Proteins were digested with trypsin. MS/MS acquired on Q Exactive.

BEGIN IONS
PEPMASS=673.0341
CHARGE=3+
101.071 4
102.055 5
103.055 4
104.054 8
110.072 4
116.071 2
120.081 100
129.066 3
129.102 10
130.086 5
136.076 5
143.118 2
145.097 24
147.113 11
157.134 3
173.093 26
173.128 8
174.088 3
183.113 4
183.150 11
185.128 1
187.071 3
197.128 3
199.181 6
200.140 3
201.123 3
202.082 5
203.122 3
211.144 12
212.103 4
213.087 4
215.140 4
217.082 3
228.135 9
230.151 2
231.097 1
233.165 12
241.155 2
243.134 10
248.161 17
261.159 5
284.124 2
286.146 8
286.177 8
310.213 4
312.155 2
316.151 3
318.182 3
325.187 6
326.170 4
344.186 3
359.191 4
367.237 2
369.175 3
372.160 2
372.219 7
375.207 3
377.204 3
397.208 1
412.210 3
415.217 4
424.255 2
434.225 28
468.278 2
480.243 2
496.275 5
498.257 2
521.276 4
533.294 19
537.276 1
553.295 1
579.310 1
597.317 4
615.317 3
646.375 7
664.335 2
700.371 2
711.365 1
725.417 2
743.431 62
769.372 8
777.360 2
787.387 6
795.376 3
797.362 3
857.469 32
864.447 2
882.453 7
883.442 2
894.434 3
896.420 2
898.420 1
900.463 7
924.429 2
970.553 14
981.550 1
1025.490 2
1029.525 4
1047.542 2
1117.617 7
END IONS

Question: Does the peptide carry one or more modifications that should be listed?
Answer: Nope.

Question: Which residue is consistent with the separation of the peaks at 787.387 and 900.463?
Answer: The separation is 113.076, consistent with leucine or isoleucine (L/I) at residue mass 113.084.

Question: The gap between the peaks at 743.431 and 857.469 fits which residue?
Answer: That is a gap of 114.038, so it matches asparagine (N) (residue mass 114.043).

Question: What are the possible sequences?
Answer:
#1 TALETVDGLFLNPLVGETK, almost certain

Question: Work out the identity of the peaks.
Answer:
147.113,y1 +K
248.161,y2 +T
377.204,y3 +E
434.225,y4 +G
533.294,y5 +V
646.375,y6 +L
743.431,y7 +P
372.219,y7(2+)
857.469,y8 +N
970.553,y9 +L
1117.617,y10 +F
173.093,b2 +TA
286.177,b3 +L
415.217,b4 +E
787.387,b8
900.463,b9 +L
1047.542,b10 +F
129.102,y1-18
130.086,y1-17
230.151,y2-18
116.071,y2-17(2+)
359.191,y3-18
725.417,y7-18
397.208,b4-18
498.257,b5-18
597.317,b6-18
769.372,b8-18
882.453,b9-18
1029.525,b10-18
145.097,a2
157.134,int(AL-28)
173.128,int(TV-28)
183.113,int(TV-18)
183.150,int(PL-28)
185.128,int(AL)
187.071,int(GE)
200.140,int(LN-28)
201.123,int(TV)
211.144,int(PL)
212.103,int(NP)
213.087,int(ET-18)
215.140,int(LE-28)
228.135,int(LN)
231.097,int(ET)
233.165,int(LF-28)
243.134,int(LE)
261.159,int(LF)
310.213,int(PLV)
316.151,int(TVD)
318.182,int(GLF)
325.187,int(LNP)
367.237,int(PLVG)
424.255,int(NPLV)
496.275,int(PLVGE)
102.055,E immonium
120.081,F immonium